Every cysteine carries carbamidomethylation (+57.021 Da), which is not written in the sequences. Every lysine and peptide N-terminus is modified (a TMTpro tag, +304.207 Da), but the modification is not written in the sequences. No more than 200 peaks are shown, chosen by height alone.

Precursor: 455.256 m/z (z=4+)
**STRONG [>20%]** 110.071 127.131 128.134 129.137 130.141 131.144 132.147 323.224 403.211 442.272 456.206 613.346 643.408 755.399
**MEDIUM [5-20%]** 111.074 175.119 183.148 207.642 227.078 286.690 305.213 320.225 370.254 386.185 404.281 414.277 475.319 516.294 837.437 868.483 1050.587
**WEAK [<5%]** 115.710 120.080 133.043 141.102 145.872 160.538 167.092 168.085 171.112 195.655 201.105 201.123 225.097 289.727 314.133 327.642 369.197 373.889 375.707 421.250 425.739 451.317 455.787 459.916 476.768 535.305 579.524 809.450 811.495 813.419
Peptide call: HPTDLLSHPLPMR (firm, 99%)
Modified residues: only the fixed ones | Chemical formula: C75[13C]7H133N21[15N]2O21S | Calculated mass: 1816.9943 Da | Matched intensity: 73% | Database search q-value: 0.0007 | Protein: Protein bassoon (Bsn, O88778) | Neutral mass: 1816.995 Da | Residues the ladder does not order: P2-D4, P11-M12
Fragment assignments: 175.119 is y1; 403.211 is y3; 516.294 is y4; 613.346 is y5; 375.707 is y6²⁺; 837.437 is y7; 442.272 is b1; 755.399 is b4; 868.483 is b5; 386.185 is y3-NH3; 369.197 is b4-H2O²⁺; 425.739 is b5-H2O²⁺; 1050.587 is b7-H2O; 414.277 is a1; 201.123 is LS internal; 225.097 is SH internal; 314.133 is PTD internal; 110.071 is imm H; 305.213 is tag ion; 127.131 is tag reporter; 128.134 is tag reporter; 129.137 is tag reporter; 130.141 is tag reporter; 131.144 is tag reporter; 132.147 is tag reporter; 111.074 is imm H M+1

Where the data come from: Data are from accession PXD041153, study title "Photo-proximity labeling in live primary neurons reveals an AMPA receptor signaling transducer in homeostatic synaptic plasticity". Taxonomy: Rattus norvegicus. Conditions of this sample: material: primary neurons. Digestion enzyme: trypsin. Instrument of acquisition: Orbitrap Exploris 480. Charge deconvolution was applied to those fragments whose charge was readable.